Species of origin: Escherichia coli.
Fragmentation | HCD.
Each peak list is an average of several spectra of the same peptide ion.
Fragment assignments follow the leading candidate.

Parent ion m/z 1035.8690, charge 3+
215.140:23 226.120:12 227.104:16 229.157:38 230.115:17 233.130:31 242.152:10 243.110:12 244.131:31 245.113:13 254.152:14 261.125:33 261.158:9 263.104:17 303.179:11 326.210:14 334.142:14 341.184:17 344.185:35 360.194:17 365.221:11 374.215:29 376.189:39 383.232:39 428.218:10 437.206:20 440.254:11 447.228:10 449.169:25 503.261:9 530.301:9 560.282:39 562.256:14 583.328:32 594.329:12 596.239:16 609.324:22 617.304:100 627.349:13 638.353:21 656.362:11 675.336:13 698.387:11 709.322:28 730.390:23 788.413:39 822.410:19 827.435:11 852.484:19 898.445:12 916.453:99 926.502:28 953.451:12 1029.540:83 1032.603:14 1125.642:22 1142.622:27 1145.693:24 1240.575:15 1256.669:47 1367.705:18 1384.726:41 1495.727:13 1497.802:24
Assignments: y_2 (303.179), y_3 (374.215), y_4 (503.261), y_5 (560.282), y_6 (617.304), y_7 (730.390), y_9 (916.453), y_10 (1029.540), y_11 (1142.622), y_12 (1256.669), y_13 (1384.726), y_14 (1497.802), b_2 (263.104), b_3 (334.142), b_4 (449.169), b_5 (596.239), b_6 (709.322), b_7 (822.410), b_8 (953.451), b_11 (1240.575), b_14 (1495.727), y_9-H2O (898.445), y_13-NH3 (1367.705), internal IQ (242.152), internal QN (243.110), internal FI (261.158), internal DFI (376.189), internal ADFI (447.228)
Peptide candidates:
1) FDADFILMTGELAALIQNLIEGLGGEAQR 0.99
Modifications: none; Explained intensity: 53%; Cleavages seen: 21 of 28; Protein: Recombination-associated protein RdgC (rdgC, P36767); Residues: 275-303; Protein's organism: Escherichia coli